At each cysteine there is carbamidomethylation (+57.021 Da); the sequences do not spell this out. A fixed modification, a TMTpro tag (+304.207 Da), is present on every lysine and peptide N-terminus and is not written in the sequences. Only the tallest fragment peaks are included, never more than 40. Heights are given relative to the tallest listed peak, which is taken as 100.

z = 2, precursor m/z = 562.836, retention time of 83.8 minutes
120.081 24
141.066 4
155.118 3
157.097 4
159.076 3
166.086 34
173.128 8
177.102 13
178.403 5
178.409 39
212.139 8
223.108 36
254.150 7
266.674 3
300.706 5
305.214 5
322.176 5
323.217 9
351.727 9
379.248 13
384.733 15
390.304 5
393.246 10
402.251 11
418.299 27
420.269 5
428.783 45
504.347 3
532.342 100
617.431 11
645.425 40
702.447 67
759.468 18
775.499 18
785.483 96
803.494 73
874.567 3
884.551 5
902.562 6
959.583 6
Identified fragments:
166.086  y1 +F
223.108  y2 +G
322.176  y3 +V
418.299  b1 +L
532.342  b2 +N
645.425  b3 +L
702.447  b4 +G
803.494  b5 +T
902.562  b6 +V
959.583  b7 +G
785.483  b5-H2O
884.551  b6-H2O
390.304  a1
504.347  a2
617.431  a3
775.499  a5
874.567  a6
141.066  internal GT-H2O
157.097  internal VG
159.076  internal GT
120.081  immonium F
305.214  intact tag
Top hit: LNLGTVGF 0.99
Theoretical neutral mass: 1123.6562 Da | Protein: Puromycin-sensitive aminopeptidase (NPEPPS, P55786) | Protein positions: 581-588 | Taxon: Homo sapiens | Cleavage: one end was not made by the enzyme

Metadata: The sample was prepared from Homo sapiens. The sample was digested using trypsin. For these measurements the instrument was Orbitrap Fusion Lumos and fragmentation was done by HCD.